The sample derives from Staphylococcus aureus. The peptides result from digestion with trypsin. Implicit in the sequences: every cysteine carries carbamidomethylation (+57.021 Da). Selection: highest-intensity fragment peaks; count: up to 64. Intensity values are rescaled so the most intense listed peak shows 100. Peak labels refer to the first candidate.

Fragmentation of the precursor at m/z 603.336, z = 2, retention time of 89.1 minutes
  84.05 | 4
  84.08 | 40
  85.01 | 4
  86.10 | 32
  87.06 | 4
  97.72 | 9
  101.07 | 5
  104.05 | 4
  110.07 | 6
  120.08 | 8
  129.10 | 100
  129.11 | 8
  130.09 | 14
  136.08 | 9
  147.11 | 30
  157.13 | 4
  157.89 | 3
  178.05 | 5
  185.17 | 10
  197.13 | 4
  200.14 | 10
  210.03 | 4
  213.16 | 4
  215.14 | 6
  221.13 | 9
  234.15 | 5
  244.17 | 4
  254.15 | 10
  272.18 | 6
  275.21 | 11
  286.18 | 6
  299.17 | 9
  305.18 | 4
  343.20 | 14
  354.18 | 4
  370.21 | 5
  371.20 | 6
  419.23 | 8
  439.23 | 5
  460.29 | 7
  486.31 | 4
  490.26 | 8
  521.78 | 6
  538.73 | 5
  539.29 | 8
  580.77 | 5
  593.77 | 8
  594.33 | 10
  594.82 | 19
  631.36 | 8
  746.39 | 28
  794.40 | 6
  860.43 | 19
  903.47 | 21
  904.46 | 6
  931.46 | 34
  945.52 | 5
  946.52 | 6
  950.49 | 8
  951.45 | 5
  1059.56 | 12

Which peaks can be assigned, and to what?
147.11: y1, 275.21: y2, 460.29: y4, 950.49: y8, 371.20: b3, 631.36: b5, 746.39: b6, 860.43: b7, 931.46: b8, 1059.56: b9, 129.10: y1-H2O, 130.09: y1-NH3, 354.18: b3-NH3, 903.47: a8, 594.33: p-H2O²⁺, 594.82: p-NH3²⁺, 84.08: imm. K-NH3, 86.10: imm. L/I, 87.06: imm. N, 120.08: imm. F

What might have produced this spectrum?
VRDLFDNAKK (confidence 99%)

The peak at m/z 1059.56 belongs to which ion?
Peak m/z 1059.56 -> b9: the first 9 residues (VRDLFDNAK), charge 1+.

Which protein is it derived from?
ATP-dependent zinc metalloprotease FtsH (ftsH, A0A0E7WS66), residues 246 to 255 (other genes whose proteins hold it: 2).

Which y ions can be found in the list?
y1, y2, y4 and y8.